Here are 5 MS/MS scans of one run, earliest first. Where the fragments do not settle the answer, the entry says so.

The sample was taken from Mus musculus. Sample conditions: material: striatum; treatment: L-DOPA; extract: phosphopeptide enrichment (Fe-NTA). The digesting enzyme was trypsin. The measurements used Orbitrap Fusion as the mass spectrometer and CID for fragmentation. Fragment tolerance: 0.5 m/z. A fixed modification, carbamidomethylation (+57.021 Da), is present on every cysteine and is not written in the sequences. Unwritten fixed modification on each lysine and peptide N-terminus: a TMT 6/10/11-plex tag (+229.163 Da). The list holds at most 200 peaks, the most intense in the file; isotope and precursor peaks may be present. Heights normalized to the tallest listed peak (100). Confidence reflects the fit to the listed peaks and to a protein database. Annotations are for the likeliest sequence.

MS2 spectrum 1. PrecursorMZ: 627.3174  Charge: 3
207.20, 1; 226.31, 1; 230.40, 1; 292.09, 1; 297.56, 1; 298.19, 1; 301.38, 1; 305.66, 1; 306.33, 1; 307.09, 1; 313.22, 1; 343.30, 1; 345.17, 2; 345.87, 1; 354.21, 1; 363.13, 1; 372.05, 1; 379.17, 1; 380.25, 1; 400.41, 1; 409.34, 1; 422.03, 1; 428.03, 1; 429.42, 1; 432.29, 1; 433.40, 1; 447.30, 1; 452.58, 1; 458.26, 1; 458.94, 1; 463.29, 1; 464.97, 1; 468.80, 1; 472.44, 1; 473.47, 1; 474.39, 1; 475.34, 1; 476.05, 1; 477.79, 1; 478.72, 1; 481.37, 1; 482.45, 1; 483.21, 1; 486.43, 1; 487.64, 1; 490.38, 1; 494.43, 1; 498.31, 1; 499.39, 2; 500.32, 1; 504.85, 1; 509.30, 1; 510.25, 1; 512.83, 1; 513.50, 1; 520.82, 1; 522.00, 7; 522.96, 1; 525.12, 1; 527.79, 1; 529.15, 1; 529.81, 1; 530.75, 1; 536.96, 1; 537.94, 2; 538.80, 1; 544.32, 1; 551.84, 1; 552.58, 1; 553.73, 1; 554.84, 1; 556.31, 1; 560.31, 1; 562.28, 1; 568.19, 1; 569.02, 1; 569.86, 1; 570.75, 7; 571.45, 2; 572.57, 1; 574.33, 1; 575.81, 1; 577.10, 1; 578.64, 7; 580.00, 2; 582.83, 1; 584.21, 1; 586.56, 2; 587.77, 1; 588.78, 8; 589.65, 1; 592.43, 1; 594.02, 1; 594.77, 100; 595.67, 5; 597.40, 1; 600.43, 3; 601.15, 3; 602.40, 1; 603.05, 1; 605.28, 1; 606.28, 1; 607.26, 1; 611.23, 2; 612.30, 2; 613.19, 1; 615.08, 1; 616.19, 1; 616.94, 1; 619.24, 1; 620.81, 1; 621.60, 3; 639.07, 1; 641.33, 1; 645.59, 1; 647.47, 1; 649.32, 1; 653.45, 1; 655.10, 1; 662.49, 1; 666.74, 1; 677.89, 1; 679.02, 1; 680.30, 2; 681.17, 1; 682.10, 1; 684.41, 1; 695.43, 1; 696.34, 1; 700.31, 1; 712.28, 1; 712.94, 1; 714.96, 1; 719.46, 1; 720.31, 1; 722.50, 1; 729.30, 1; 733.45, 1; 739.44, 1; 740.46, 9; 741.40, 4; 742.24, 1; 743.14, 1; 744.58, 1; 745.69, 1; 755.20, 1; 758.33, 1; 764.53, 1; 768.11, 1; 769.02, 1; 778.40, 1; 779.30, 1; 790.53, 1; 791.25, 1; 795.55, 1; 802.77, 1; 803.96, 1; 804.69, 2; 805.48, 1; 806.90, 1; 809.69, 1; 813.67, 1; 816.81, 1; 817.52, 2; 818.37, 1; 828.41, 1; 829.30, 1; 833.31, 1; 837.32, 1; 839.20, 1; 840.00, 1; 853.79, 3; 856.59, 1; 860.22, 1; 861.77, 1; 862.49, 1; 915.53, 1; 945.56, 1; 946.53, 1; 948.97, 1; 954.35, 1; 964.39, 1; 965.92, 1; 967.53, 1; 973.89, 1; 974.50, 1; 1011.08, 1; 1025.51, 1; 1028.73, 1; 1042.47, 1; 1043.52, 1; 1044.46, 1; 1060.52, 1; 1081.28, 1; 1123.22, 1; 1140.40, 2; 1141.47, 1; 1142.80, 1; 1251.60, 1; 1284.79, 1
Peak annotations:
570.75: y9²⁺
594.77: p-H3PO4³⁺
611.23: y5
612.30: b4
613.19: b4 iso1
621.60: p-H2O³⁺
680.30: y6-H3PO4
681.17: y6-H3PO4 iso1
740.46: b5
804.69: b13-H3PO4²⁺
853.79: b13²⁺
Putative IDs:
* APTIQPQHS(ph)HEAVR [99%]
Theoretical neutral mass: 1878.9305 Da
Share of listed intensity explained: 51%
Backbone bonds with an ion: 4 of 13
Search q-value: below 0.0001

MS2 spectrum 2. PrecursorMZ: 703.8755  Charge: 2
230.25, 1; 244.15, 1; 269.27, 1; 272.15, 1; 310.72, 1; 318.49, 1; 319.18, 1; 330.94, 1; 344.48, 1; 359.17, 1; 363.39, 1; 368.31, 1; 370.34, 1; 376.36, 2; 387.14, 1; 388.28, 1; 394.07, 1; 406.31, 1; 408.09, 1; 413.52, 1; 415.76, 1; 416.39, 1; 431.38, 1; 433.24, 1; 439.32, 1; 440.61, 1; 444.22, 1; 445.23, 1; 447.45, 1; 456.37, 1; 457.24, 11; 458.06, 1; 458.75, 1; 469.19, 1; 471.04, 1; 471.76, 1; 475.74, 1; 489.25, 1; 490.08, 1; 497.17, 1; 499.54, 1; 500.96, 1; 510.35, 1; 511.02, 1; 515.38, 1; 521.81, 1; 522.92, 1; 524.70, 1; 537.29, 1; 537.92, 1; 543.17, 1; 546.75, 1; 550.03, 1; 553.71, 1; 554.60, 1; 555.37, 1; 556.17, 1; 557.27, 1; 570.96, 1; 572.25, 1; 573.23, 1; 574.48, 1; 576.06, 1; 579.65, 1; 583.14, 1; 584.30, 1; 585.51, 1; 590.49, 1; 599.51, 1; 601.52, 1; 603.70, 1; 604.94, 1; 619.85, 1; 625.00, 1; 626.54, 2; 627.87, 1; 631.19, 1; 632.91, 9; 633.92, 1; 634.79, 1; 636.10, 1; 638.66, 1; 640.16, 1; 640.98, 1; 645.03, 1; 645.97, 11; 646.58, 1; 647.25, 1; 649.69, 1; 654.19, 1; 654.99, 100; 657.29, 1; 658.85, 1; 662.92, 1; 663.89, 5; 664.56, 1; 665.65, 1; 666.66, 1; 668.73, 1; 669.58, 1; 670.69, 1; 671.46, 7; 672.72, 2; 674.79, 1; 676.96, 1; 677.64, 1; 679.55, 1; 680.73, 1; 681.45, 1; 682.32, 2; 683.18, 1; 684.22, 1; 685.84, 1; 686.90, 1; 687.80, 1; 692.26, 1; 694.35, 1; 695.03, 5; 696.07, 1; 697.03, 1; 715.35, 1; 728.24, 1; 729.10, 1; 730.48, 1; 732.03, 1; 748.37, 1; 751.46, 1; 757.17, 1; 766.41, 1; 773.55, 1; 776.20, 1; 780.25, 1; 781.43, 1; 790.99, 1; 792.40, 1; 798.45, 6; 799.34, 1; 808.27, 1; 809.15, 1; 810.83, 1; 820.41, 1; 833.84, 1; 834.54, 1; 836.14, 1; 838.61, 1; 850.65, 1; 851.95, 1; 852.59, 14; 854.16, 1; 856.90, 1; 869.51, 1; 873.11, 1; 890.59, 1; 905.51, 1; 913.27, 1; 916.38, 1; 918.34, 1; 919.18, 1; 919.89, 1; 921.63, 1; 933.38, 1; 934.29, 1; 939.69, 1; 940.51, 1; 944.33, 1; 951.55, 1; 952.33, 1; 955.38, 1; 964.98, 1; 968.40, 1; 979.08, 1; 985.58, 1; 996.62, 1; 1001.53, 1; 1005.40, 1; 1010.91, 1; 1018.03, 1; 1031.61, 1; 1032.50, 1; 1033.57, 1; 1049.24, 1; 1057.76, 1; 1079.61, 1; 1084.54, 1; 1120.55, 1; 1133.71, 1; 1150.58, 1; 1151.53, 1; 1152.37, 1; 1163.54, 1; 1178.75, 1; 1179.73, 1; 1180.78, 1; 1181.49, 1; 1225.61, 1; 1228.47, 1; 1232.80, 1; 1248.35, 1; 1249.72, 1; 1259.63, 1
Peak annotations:
376.36: y1
457.24: b3-H3PO4
458.06: b3-H3PO4 iso1
654.99: p-H3PO4²⁺
695.03: p-H2O²⁺
852.59: y5
Putative IDs:
* GTS(ph)PEHLK [90%]
Theoretical neutral mass: 1405.7372 Da
Share of listed intensity explained: 58%
Backbone bonds with an ion: 2 of 7

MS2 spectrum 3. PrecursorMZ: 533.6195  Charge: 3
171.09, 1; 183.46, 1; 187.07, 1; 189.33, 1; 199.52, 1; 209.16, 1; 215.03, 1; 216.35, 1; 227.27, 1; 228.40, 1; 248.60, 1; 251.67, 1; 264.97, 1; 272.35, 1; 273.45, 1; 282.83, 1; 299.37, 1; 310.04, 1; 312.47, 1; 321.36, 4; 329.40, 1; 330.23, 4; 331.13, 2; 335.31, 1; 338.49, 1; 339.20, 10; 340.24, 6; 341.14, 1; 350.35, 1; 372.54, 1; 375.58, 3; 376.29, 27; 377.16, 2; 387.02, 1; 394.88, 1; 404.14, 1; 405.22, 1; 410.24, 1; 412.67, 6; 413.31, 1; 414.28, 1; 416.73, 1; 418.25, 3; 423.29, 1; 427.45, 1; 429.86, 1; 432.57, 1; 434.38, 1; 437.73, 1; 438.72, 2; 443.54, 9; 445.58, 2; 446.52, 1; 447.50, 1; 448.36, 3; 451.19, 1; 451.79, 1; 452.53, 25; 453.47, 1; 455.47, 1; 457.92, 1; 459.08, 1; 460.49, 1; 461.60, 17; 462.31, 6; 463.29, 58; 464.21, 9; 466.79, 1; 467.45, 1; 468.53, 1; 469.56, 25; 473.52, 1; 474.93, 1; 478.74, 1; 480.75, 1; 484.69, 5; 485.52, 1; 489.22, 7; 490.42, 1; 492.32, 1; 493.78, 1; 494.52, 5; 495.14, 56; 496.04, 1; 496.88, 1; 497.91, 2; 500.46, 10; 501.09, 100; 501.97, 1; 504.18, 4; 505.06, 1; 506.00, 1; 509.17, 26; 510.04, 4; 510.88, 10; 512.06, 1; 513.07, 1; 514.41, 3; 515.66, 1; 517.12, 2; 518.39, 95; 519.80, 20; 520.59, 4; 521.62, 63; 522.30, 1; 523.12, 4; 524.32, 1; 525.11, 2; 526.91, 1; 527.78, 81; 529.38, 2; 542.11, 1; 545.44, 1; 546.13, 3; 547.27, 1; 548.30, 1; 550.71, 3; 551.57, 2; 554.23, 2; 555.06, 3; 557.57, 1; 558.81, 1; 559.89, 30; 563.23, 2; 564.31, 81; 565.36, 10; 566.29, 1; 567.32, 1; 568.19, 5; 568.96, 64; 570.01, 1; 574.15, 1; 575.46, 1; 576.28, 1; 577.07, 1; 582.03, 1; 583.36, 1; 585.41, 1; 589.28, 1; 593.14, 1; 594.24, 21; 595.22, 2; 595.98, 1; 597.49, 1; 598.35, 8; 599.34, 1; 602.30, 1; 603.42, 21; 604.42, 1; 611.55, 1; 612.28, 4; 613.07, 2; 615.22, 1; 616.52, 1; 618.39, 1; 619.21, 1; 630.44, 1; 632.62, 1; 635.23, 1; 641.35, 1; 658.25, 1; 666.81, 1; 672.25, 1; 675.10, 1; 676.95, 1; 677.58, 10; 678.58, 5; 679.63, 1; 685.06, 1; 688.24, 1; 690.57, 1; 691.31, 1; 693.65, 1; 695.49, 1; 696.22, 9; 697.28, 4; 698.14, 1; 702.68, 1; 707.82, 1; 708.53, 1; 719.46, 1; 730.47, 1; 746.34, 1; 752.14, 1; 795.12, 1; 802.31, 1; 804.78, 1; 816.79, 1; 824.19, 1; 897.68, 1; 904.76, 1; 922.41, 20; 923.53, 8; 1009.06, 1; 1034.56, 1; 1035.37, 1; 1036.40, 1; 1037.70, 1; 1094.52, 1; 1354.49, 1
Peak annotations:
339.20: y4²⁺
376.29: y1
377.16: y1 iso1
412.67: b6-H3PO4²⁺
443.54: y6-H2O²⁺
452.53: y6²⁺
461.60: b6²⁺
463.29: y2
464.21: y2 iso1
469.56: b7-H3PO4²⁺
501.09: p-H3PO4³⁺
509.17: b7-H2O²⁺
518.39: b7²⁺
519.80: b8-H3PO4²⁺
527.78: p-H2O³⁺
559.89: b8-H2O²⁺
563.23: b9-H3PO4²⁺
564.31: y3
565.36: y3 iso1
568.96: b8²⁺
598.35: b4-H3PO4
599.34: b4-H3PO4 iso1
603.42: b9-H2O²⁺
612.28: b9²⁺
677.58: y4
678.58: y4 iso1
696.22: b4
697.28: b4 iso1
922.41: b6
923.53: b6 iso1
Putative IDs:
* ST(ph)PTPELTSK [40%]
* STPT(ph)PELTSK [30%]
* S(ph)TPTPELTSK [25%]

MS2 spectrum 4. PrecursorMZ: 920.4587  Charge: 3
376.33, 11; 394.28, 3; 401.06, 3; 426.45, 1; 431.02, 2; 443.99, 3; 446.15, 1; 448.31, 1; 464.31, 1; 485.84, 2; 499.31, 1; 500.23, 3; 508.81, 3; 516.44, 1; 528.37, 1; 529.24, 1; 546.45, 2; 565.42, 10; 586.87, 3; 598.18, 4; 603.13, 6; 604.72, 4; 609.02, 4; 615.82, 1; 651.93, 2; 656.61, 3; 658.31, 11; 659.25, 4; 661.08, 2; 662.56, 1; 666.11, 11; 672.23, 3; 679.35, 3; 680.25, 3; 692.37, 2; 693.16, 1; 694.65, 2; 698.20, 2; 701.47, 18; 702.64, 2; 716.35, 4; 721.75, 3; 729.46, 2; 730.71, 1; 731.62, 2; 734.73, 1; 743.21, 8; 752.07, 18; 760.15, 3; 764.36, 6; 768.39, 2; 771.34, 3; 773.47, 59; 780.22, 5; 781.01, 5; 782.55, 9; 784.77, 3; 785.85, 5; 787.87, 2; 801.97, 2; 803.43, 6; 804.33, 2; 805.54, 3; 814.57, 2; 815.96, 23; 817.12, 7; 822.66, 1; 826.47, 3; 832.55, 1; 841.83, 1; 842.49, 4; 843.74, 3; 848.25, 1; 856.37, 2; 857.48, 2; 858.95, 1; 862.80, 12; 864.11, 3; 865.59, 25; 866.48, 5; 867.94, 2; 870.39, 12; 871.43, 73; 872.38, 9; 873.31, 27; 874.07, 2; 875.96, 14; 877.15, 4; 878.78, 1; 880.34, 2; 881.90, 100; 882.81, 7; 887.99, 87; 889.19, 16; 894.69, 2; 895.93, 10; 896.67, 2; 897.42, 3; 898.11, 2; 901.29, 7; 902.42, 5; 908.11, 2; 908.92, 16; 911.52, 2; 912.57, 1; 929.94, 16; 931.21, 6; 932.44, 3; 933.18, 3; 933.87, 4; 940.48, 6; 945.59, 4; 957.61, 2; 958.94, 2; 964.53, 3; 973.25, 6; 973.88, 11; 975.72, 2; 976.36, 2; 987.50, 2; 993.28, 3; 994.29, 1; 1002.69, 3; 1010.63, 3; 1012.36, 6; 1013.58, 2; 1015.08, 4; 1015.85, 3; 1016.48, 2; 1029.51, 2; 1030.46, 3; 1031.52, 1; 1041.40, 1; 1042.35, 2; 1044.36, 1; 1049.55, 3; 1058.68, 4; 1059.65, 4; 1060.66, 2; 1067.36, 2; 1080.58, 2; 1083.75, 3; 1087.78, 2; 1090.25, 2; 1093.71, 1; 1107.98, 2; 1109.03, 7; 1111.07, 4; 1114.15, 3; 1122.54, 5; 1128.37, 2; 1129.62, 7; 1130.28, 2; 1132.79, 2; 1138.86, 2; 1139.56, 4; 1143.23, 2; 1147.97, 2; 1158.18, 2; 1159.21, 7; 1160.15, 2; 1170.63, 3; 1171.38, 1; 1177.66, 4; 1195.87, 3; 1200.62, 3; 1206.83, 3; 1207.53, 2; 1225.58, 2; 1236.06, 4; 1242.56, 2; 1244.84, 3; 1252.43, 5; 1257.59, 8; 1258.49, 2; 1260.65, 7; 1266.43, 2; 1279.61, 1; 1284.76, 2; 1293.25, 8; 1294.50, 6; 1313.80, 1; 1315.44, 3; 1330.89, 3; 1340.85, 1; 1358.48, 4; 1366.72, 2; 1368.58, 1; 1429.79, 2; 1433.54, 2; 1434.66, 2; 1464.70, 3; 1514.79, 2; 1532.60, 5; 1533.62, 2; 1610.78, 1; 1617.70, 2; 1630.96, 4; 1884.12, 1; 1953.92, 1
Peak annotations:
565.42: b7²⁺ or y10²⁺
658.31: b2
659.25: b2 iso1
666.11: b9²⁺
701.47: b10²⁺
716.35: y7-H3PO4
743.21: b11-H2O²⁺
752.07: b11²⁺
803.43: y8-H3PO4
804.33: y8-H3PO4 iso1
815.96: y16²⁺ or b13²⁺
865.59: b14²⁺
887.99: p-H3PO4³⁺
901.29: y8
902.42: y8 iso1
929.94: b15²⁺
973.88: b16²⁺
1015.08: b17-H3PO4²⁺
1030.46: y9
1058.68: b18-H3PO4²⁺
1122.54: b19-H3PO4²⁺
1200.62: y11
1257.59: y12
1258.49: y12 iso1
1260.65: y13-H3PO4
1293.25: b22²⁺
1330.89: b9
1358.48: y13
1630.96: b13
Putative IDs:
* KAEGATLSNATGAVEST(ph)SQAGDR [35%]
* KAEGATLSNATGAVES(ph)TSQAGDR [35%]
* KAEGATLSNATGAVESTS(ph)QAGDR [30%]

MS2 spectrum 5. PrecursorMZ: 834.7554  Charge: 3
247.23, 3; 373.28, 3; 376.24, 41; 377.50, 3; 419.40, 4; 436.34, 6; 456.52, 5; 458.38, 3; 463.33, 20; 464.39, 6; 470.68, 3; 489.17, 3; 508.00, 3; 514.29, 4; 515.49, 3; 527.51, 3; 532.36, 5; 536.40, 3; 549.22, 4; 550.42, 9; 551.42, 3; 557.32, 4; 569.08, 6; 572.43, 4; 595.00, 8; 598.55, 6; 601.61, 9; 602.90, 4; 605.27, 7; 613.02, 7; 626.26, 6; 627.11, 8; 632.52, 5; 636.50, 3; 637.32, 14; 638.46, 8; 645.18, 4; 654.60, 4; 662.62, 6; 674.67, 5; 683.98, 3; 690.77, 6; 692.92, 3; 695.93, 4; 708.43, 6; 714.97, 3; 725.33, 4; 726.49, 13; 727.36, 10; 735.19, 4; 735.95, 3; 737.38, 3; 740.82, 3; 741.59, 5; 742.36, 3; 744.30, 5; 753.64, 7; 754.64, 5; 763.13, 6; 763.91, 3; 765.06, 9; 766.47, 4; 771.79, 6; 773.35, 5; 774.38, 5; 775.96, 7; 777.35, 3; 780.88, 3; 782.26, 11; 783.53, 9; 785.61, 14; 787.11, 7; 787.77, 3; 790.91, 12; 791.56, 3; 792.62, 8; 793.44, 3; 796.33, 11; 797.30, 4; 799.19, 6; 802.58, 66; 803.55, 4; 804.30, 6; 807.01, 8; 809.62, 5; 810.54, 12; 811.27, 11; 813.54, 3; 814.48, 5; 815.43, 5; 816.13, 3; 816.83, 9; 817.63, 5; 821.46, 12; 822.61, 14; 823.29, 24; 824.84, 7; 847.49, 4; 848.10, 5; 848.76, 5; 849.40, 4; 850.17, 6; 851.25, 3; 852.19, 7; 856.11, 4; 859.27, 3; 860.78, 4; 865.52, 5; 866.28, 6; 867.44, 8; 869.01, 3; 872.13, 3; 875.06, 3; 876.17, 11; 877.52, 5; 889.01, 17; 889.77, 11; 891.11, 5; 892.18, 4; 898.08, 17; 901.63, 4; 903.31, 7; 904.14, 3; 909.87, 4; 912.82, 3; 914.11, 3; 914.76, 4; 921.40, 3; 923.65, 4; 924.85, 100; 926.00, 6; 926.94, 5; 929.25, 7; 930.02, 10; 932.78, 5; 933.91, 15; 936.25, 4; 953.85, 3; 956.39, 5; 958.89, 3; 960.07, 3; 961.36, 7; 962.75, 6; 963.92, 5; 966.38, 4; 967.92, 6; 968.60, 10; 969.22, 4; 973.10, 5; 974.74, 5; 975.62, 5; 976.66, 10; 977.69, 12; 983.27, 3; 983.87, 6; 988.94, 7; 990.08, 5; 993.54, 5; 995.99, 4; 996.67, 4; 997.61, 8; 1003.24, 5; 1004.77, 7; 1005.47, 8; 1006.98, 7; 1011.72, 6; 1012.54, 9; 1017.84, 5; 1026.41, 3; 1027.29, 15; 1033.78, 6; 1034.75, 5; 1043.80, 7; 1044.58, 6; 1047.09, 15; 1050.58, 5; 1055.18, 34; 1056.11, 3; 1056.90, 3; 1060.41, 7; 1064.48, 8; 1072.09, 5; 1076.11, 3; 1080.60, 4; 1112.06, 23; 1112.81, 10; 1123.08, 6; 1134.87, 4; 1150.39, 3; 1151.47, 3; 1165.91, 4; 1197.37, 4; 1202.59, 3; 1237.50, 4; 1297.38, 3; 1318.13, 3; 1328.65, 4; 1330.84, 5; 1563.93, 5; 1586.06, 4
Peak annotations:
376.24: y1
463.33: y2
464.39: y2 iso1
550.42: y3
551.42: y3 iso1
637.32: y4
638.46: y4 iso1
708.43: y5
782.26: b13²⁺
802.58: p-H3PO4³⁺
889.01: b15-H2O²⁺
898.08: b15²⁺
924.85: b16-H2O²⁺
933.91: b16²⁺
1055.18: b19-H2O²⁺
1064.48: b19²⁺
Putative IDs:
* SPPS(ph)GSQSLLEGIMTASSSK [20%]
* SPPSGSQSLLEGIMT(ph)ASSSK [20%]
* S(ph)PPSGSQSLLEGIMTASSSK [15%]
* SPPSGS(ph)QSLLEGIMTASSSK [15%]
* anything else [30%]